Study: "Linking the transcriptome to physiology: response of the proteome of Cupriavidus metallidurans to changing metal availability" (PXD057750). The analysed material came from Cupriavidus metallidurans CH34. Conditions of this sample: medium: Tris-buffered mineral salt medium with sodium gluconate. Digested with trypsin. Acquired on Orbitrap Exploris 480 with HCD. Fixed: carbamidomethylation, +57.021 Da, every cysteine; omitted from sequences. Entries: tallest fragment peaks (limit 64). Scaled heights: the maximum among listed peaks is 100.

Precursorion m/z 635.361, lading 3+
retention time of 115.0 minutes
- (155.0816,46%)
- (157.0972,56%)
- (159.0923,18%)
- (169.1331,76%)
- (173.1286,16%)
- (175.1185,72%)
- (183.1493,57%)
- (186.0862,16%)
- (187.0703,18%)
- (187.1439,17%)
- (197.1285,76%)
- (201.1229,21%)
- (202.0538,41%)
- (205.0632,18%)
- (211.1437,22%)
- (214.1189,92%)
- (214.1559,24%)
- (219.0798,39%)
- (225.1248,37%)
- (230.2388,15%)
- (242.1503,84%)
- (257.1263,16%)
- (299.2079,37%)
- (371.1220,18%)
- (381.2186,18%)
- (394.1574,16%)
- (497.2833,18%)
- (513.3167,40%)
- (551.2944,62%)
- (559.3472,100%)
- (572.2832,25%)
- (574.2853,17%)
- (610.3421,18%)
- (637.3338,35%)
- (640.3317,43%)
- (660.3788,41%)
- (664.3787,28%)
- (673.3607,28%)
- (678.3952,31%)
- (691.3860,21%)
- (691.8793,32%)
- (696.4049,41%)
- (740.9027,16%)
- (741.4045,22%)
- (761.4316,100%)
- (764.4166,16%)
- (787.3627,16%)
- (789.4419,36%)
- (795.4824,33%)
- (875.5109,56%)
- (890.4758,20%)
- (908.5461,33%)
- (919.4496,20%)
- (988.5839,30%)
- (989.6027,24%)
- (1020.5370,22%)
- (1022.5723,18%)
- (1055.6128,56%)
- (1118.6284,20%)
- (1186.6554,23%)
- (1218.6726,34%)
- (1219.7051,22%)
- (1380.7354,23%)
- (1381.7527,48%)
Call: GVGLPVYTEISKFPAAVR
Reliability: near certain
Mods: none
Molecular formula: C89H142N22O24
Cleavages seen: 11 of 17
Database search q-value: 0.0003
Species: Cupriavidus metallidurans
Measured neutral mass: 1903.061 Da
Ion assignments: y1 = 175.1185, y5 = 513.3167, y6 = 660.3788, y8 = 875.5109, y9 = 988.5839, y11 = 1218.6726, y12 = 1381.7527, y12^2+ = 691.3860, y13^2+ = 740.9027, y14^2+ = 789.4419, b2 = 157.0972, b3 = 214.1189, int(AAV) = 242.1503, y13^2+ 13C = 741.4045